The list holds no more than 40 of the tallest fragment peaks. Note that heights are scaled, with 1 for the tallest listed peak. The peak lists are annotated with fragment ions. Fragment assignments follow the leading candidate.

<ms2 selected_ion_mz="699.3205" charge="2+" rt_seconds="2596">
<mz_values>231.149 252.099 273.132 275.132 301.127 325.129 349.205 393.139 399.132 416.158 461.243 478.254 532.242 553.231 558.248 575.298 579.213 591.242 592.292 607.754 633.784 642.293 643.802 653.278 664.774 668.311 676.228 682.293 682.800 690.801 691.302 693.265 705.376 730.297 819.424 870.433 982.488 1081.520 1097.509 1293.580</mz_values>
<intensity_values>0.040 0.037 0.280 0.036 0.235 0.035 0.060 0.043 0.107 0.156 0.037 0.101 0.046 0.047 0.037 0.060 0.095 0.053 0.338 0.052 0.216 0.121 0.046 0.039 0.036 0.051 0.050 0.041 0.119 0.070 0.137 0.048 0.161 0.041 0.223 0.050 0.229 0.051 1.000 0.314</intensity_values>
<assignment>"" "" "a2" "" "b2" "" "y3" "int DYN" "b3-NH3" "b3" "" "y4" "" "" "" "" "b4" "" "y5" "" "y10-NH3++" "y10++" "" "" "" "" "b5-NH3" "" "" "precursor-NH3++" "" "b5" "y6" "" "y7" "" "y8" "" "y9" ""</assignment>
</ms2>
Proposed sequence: NWDYNINETTK
Estimated probability: 99%
Theoretical neutral mass: 1396.6259 Da | Matched intensity: 72% | Bonds covered: 8 of 10 | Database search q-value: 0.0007 | Protein match: TonB-dependent Receptor Plug Domain (SAMN05444388_10978, A0A1M5S0F2) | Species: Flavobacterium johnsoniae | Cleavage: one end was not made by the enzyme | Residues whose order the peaks leave open: T9-K11

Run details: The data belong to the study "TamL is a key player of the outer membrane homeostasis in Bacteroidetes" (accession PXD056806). The sample derives from Flavobacterium johnsoniae. Sample details: medium: CYE medium. Protease for the digest: trypsin. The measurements were made on timsTOF Pro.